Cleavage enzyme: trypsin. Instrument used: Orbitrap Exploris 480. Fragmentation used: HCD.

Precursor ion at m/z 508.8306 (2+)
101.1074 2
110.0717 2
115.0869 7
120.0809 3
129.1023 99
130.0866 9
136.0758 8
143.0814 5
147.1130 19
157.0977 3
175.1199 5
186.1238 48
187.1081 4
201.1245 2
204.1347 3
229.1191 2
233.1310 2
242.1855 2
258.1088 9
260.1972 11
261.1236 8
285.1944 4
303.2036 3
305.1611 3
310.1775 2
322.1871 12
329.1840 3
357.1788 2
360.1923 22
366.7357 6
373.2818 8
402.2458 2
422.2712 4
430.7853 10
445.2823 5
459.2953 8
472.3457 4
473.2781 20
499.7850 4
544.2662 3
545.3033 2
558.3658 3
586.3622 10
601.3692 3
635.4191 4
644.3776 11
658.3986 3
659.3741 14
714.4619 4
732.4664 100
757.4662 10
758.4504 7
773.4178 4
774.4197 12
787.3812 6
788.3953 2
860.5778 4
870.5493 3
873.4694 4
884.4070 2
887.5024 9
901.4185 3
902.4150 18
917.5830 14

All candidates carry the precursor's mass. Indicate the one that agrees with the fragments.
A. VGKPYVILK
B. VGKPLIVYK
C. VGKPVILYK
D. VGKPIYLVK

A

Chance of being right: 99%
Peaks accounted for:
ion	m/z
y(1)	147.1130
y(2)	260.1972
y(3)	373.2818
y(4)	472.3457
y(5)	635.4191
y(6)	732.4664
y(6)²⁺	366.7357
y(7)²⁺	430.7853
y(8)	917.5830
y(8)²⁺	459.2953
b(2)	157.0977
b(3)	285.1944
b(5)	545.3033
b(6)	644.3776
b(7)	757.4662
b(8)	870.5493
y(1)-NH3	130.0866
y(2)-H2O	242.1855
y(7)-NH3²⁺	422.2712
a(2)	129.1023
int(GK)	186.1238
int(PY-CO)	233.1310
int(PY)	261.1236
int(PYV)	360.1923
int(PYVI)	473.2781
int(PYVIL)	586.3622
K immonium	101.1074
Y immonium	136.0758